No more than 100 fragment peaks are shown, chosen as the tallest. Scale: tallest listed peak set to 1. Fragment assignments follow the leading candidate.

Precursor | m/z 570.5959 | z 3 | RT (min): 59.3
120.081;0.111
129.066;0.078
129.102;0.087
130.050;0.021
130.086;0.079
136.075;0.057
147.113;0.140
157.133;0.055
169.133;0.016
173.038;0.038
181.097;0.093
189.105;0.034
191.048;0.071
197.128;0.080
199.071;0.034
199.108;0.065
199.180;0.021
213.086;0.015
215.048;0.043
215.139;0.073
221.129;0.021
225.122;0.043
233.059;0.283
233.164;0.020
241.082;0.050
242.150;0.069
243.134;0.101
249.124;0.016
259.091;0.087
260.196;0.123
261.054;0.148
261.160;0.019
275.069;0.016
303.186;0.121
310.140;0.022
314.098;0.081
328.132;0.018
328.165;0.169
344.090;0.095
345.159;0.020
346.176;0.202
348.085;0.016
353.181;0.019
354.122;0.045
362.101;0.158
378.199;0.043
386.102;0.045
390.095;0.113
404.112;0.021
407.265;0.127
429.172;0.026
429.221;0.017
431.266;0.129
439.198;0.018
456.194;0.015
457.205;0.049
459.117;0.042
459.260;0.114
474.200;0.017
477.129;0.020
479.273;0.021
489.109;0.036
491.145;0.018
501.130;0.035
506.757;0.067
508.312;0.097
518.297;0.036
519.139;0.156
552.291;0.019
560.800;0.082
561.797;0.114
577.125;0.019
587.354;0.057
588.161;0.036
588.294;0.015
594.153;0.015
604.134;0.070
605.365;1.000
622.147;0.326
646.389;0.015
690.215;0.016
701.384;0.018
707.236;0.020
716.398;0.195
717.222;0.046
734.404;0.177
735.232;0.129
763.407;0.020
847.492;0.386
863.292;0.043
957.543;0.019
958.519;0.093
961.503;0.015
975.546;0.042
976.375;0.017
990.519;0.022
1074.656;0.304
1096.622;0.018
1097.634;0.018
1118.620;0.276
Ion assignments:
147.113  y(1) +K
260.196  y(2) +I
407.265  y(3) +F
508.312  y(4) +T
605.365  y(5) +P
303.186  y(5)^2+
734.404  y(6) +E
847.492  y(7) +L
975.546  y(8) +Q
863.292  b(6)
976.375  b(7) +L
129.102  y(1)-18
130.086  y(1)-17
587.354  y(5)-18
716.398  y(6)-18
957.543  y(8)-18
958.519  y(8)-17
479.273  y(8)-18^2+
181.097  internal-PT-18
199.108  internal-PT
215.139  internal-LE-28
221.129  internal-TF-28
225.122  internal-LE-18
233.164  internal-FI-28
241.082  internal-EE-18
242.150  internal-IQ
243.134  internal-LE
249.124  internal-TF
259.091  internal-EE
261.160  internal-FI
328.165  internal-PTF-18
346.176  internal-PTF
459.260  internal-PTFI
120.081  imm. F
Interpretation: [Carbamyl]-C[Carbamidomethyl]EEC[Carbamidomethyl]IQLEPTFIK (90%)
Mass error: -8.3 ppm; From protein: Stress-induced-phosphoprotein 1 (STIP1, P31948); Protein positions: 417-429; Organism: Homo sapiens; Measured neutral mass: 1708.766 Da

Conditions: The sample comes from Homo sapiens. The spectra were recorded with HCD fragmentation.